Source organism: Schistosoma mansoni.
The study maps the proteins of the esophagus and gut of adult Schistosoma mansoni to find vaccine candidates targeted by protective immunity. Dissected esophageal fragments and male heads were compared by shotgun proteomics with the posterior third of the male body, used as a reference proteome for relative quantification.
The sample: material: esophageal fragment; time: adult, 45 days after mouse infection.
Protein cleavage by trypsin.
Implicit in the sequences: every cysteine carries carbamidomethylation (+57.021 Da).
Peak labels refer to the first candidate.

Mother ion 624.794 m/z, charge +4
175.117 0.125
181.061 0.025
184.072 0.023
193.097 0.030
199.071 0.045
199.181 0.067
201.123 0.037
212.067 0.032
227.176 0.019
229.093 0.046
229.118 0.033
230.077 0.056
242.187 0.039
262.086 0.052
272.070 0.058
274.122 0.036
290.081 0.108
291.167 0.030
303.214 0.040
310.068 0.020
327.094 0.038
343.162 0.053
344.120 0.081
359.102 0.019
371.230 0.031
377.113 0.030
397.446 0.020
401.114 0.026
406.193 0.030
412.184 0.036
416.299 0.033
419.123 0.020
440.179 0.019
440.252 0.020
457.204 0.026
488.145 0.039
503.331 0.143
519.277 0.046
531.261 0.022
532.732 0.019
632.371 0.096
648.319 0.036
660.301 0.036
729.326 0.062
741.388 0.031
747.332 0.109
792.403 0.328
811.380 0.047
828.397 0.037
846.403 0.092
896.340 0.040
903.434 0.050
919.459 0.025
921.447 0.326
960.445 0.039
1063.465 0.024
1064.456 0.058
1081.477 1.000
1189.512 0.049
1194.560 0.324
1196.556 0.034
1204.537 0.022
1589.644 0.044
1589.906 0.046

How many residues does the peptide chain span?
Peptide length = 20 residues.

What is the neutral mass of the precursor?
2495.147 Da, calculated as (m/z − 1.00728) × 4.

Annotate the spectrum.
  1081.477 y(8)
  792.403 y(6)
  921.447 y(7)
  1194.560 y(9)
  503.331 y(4)
  175.117 y(1)
  747.332 b(6)
  290.081 EC internal
  632.371 y(5)
  846.403 b(7)
  344.120 NND internal
  199.181 LI-CO internal
  729.326 b(6)-H2O
  1064.456 y(8)-NH3
  272.070 EC-H2O internal
  230.077 ND internal
  343.162 NDL internal
  262.086 EC-CO internal
  903.434 y(7)-H2O
  1189.512 b(10)
  229.093 NN internal
  303.214 y(2)
  242.187 b(2)
  960.445 b(8)
  828.397 b(7)-H2O
  201.123 SL internal
  274.122 IC internal
  660.301 b(5)
  416.299 y(3)
  229.118 DL internal
  371.230 b(3)
  377.113 CES internal
  457.204 NNDL internal
  401.114 ECE-H2O internal
  1063.465 y(17)++
  531.261 b(4)
  419.123 ECE internal
  532.732 y(8)-NH3++
  227.176 LI internal
  359.102 CES-H2O internal

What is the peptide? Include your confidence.
LKECESVNNDLICECESLKR
Posterior probability: 0.99
Also possible: none close

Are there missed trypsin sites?
Cleavage was missed after K2 and K19, for a total of 2.

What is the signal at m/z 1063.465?
mz=1063.465; ion=y(17)++; description=the last 17 residues (CESVNNDLICECESLKR), charge 2+

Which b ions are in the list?
b2, b3, b4, b5, b6, b7, b8 and b10.